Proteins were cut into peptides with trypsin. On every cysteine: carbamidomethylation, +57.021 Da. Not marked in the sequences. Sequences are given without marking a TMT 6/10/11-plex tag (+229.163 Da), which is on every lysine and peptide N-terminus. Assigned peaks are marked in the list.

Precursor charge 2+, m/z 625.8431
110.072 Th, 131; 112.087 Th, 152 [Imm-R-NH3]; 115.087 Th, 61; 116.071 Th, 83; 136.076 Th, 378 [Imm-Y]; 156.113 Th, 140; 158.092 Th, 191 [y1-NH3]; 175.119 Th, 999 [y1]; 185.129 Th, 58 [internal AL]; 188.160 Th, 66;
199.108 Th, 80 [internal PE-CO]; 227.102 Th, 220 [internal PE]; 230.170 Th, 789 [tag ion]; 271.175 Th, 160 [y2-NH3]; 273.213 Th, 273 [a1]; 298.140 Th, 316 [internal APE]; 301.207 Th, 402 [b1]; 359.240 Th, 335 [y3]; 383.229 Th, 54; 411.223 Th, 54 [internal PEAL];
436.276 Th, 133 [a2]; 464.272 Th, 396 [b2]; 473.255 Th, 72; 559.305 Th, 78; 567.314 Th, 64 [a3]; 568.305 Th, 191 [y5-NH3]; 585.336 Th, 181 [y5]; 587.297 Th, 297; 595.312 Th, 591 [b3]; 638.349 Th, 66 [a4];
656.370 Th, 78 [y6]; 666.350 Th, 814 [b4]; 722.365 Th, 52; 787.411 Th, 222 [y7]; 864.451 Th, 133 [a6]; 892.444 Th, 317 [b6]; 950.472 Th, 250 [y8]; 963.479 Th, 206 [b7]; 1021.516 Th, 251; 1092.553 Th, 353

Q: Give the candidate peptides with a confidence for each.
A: AYMAPEALR, very strong